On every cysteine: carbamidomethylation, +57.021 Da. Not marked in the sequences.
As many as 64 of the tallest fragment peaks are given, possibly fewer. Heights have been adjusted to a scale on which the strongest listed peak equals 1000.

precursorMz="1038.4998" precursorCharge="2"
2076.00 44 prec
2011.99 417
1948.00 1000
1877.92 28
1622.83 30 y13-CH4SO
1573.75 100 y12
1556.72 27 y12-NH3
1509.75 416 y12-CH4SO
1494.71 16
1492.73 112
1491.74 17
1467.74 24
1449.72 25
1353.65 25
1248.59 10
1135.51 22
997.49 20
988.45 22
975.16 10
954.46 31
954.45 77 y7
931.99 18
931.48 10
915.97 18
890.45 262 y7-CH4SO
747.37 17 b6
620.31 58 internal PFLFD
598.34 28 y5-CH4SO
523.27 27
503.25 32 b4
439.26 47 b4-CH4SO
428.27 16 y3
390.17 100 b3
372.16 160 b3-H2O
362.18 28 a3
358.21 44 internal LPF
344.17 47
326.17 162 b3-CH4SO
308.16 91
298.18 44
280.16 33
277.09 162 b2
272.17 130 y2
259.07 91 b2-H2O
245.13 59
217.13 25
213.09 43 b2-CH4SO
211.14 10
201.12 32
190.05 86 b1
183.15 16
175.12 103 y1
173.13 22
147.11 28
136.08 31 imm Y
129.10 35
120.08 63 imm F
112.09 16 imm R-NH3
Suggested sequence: (ac)-M(ox)SLLPFLFDYEM(ox)SRPR
ID confidence: 0.99
Competing matches: nothing close
Formula: C94H142N22O27S2
Monoisotopic mass: 2074.9856 Da
Intensity explained: 51%
Bonds covered: 9 of 15
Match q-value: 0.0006
Protein's organism: Spodoptera frugiperda
Precursor neutral mass: 2074.985 Da
Order not shown by the fragments: P5-F6, L7-D9, Y10-S13

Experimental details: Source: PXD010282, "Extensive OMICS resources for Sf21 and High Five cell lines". The study covers Spodoptera frugiperda and Trichoplusia ni. Sample details: strain: Sf21; material: cells; extract: tryptic peptides, high pH reversed-phase prefractionated; method: MaxQuant Andromeda peak list, HCD FTMS. Protein digestion was performed with trypsin. Fragment peaks have been charge-reduced to 1+ wherever their charge could be determined.